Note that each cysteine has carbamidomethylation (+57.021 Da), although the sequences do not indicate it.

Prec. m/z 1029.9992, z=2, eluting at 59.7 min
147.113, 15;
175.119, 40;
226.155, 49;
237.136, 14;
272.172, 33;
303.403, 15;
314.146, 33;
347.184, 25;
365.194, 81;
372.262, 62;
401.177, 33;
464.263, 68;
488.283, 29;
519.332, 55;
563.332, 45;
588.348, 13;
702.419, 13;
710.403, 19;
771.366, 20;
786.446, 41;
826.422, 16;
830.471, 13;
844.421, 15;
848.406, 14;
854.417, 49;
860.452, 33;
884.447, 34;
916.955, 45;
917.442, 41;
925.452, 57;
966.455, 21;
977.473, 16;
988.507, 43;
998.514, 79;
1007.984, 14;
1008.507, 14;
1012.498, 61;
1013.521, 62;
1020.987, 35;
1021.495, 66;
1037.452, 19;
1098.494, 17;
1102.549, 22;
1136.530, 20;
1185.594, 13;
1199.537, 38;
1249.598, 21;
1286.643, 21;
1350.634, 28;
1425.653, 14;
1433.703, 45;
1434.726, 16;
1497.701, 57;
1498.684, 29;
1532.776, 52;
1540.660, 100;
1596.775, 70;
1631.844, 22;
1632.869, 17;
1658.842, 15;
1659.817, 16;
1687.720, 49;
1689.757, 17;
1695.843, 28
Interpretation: REDGGYTFTATPEDFPKK [probable, 90%]
Modifications: none | Theoretical neutral mass: 2057.9694 Da | Precursor error: +7.0 ppm | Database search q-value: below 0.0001 | Organism: Homo sapiens | Neutral mass: 2057.984 Da | Residues the ladder does not order: R1-D3, G4-A10, P12-D14, P16-K17
Peak identities: y1 +K (147.113) | y3 +PK (372.262) | y4 +F (519.332) | y7 +PED (860.452) | b3 +RED (401.177) | b10 (1098.494) | b11 +T (1199.537) | b14 +PED (1540.660) | b15 +F (1687.720) | parent-H2O²⁺ (1020.987) | parent-NH3²⁺ (1021.495)

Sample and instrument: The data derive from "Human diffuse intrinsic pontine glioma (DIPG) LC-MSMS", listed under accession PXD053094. Material from Homo sapiens was analysed. The study examines how H3.3K27M oncohistones drive CREB5/ID1 expression to sustain stem-like states in diffuse intrinsic pontine glioma cells, and how CREB5 cooperates with BRG1. Flag-tag immunoprecipitation coupled with mass spectrometry was used to identify interaction partners of a Flag-tagged bait, compared with an empty-vector control. Recorded for this sample: material: anti-Flag immunoprecipitate from whole-cell lysate; extract: Flag affinity pull-down, SDS-PAGE gel bands. The proteins had been digested by trypsin. MS2 spectra: HCD, acquired on Q Exactive HF.